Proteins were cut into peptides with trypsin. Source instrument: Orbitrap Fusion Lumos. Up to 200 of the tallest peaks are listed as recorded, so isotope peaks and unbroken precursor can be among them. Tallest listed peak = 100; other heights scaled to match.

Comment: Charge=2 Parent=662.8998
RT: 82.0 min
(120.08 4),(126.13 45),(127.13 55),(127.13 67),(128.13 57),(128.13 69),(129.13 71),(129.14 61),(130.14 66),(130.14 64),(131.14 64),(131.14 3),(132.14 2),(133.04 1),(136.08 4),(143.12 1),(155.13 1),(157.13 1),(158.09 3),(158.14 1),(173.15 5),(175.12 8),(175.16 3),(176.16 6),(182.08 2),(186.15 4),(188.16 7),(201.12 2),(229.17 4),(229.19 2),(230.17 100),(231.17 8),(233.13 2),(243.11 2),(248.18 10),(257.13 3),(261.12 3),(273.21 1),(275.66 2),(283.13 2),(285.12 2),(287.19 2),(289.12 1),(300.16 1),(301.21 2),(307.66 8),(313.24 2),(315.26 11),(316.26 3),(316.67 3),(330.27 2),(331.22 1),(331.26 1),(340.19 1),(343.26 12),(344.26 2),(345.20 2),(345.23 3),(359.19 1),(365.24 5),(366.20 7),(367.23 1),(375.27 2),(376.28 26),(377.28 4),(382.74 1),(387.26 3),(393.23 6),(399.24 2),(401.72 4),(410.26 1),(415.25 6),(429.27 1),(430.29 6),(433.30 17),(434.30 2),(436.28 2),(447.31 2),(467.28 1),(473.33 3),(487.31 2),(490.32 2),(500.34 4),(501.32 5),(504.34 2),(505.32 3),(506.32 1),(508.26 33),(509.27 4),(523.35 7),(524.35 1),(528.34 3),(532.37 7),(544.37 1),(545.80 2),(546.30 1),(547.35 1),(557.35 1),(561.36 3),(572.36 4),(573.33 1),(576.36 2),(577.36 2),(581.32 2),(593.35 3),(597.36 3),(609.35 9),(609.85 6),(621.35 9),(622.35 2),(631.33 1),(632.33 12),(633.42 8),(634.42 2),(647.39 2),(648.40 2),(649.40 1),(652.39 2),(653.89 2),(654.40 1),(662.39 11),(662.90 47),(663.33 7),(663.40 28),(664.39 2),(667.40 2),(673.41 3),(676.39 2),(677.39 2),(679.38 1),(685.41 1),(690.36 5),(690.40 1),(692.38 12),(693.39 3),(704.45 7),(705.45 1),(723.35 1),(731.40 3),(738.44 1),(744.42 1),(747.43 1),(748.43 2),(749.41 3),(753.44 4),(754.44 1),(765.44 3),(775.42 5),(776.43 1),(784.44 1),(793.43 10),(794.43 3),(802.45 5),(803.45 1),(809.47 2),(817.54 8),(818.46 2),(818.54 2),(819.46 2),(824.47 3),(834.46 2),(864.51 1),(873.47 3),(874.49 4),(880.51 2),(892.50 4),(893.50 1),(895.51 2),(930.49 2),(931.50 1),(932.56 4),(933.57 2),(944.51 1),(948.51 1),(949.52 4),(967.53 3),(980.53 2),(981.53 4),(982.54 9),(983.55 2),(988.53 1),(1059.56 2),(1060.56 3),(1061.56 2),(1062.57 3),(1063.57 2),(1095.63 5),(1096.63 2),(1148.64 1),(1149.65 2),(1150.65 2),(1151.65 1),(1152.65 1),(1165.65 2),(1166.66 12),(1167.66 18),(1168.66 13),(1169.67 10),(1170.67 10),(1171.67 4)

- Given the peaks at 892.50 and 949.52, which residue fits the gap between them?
  The gap is 57.02, which matches glycine (G), residue mass 57.02.

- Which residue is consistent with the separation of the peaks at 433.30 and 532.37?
  The step is 99.07; valine (V) has residue mass 99.07 and matches it.

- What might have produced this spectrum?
  1) [+229.1629]-YDLATVGK[+229.1629] (99%)

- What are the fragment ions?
  126.13: tag reporter; 127.13: tag reporter; 127.13: tag reporter; 128.13: tag reporter; 128.13: tag reporter; 129.13: tag reporter; 129.14: tag reporter; 130.14: tag reporter; 130.14: tag reporter; 131.14: tag reporter; 131.14: tag reporter; 132.14: tag reporter isotope; 136.08: imm Y; 230.17: intact tag; 231.17: intact tag isotope; 300.16: int(DLA); 365.24: a1+; 376.28: y1+; 377.28: y1+ isotope; 393.23: b1+; 433.30: y2+; 434.30: y2+ isotope; 508.26: b2+; 509.27: b2+ isotope; 532.37: y3+; 593.35: a3+; 621.35: b3+; 622.35: b3+ isotope; 633.42: y4+; 634.42: y4+ isotope; 653.89: prec-H2O++; 654.40: prec-H2O++ isotope; 662.90: prec++; 663.40: prec++ isotope; 664.39: a4+; 692.38: b4+; 693.39: b4+ isotope; 704.45: y5+; 705.45: y5+ isotope; 765.44: a5+; 775.42: b5-H2O+; 776.43: b5-H2O+ isotope; 793.43: b5+; 794.43: b5+ isotope; 817.54: y6+; 818.54: y6+ isotope; 864.51: a6+; 874.49: b6-H2O+; 892.50: b6+; 893.50: b6+ isotope; 932.56: y7+; 933.57: y7+ isotope; 949.52: b7+